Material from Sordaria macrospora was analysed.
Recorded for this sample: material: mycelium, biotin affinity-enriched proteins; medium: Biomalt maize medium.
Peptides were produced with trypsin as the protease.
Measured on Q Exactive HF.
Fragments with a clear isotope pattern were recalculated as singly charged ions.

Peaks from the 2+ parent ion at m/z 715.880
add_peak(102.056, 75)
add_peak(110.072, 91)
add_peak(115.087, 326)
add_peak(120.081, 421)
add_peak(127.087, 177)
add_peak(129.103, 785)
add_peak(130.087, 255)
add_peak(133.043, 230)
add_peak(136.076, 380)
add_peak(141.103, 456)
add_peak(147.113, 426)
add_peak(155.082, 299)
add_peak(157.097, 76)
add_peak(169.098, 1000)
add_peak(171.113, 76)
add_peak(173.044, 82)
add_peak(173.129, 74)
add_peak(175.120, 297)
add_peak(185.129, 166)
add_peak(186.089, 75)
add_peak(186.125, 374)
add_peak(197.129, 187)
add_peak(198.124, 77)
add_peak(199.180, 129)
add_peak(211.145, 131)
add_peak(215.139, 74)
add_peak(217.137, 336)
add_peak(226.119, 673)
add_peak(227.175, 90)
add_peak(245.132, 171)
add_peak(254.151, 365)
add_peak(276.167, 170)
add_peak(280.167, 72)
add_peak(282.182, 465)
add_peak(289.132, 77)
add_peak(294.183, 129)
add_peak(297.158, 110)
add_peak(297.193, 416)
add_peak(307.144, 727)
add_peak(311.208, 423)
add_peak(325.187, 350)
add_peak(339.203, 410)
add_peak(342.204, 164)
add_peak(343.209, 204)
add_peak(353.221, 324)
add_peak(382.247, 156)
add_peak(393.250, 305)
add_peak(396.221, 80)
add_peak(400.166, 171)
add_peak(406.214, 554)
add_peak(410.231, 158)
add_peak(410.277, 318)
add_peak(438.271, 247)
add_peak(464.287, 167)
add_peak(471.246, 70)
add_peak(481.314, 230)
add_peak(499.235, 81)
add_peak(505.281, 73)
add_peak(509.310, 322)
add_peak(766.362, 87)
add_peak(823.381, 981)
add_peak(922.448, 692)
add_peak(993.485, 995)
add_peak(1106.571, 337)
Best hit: VGPALAVGC[+57.0215]TVVC[+57.0215]K (firm)
Chemical formula: C61H107N17O18S2
Calculated monoisotopic mass: 1429.7421 Da
Share of listed intensity explained: 56%
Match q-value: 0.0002
From protein: Succinate-semialdehyde dehydrogenase (SMACR_00212, A0A8S9A7Z7)
Taxon: Sordaria macrospora
Observed mass: 1429.745 Da
Residues whose order the peaks leave open: V1-G2, C9-T10
Identified fragments:
add_peak(102.056, 75) none
add_peak(110.072, 91) none
add_peak(115.087, 326) none
add_peak(120.081, 421) none
add_peak(127.087, 177) none
add_peak(129.103, 785) a2
add_peak(130.087, 255) y1-NH3
add_peak(133.043, 230) C(cam) immonium
add_peak(136.076, 380) none
add_peak(141.103, 456) none
add_peak(147.113, 426) y1
add_peak(155.082, 299) none
add_peak(157.097, 76) b2
add_peak(169.098, 1000) none
add_peak(171.113, 76) none
add_peak(173.044, 82) none
add_peak(173.129, 74) none
add_peak(175.120, 297) none
add_peak(185.129, 166) none
add_peak(186.089, 75) none
add_peak(186.125, 374) none
add_peak(197.129, 187) none
add_peak(198.124, 77) none
add_peak(199.180, 129) none
add_peak(211.145, 131) none
add_peak(215.139, 74) none
add_peak(217.137, 336) none
add_peak(226.119, 673) internal GPA
add_peak(227.175, 90) none
add_peak(245.132, 171) none
add_peak(254.151, 365) b3
add_peak(276.167, 170) none
add_peak(280.167, 72) none
add_peak(282.182, 465) internal PAL
add_peak(289.132, 77) y2-H2O
add_peak(294.183, 129) none
add_peak(297.158, 110) none
add_peak(297.193, 416) a4
add_peak(307.144, 727) y2
add_peak(311.208, 423) none
add_peak(325.187, 350) b4
add_peak(339.203, 410) internal GPAL
add_peak(342.204, 164) none
add_peak(343.209, 204) none
add_peak(353.221, 324) internal PALA
add_peak(382.247, 156) none
add_peak(393.250, 305) none
add_peak(396.221, 80) none
add_peak(400.166, 171) none
add_peak(406.214, 554) y3
add_peak(410.231, 158) none
add_peak(410.277, 318) a5
add_peak(438.271, 247) b5
add_peak(464.287, 167) none
add_peak(471.246, 70) none
add_peak(481.314, 230) a6
add_peak(499.235, 81) none
add_peak(505.281, 73) y4
add_peak(509.310, 322) b6
add_peak(766.362, 87) y6
add_peak(823.381, 981) y7
add_peak(922.448, 692) y8
add_peak(993.485, 995) y9
add_peak(1106.571, 337) y10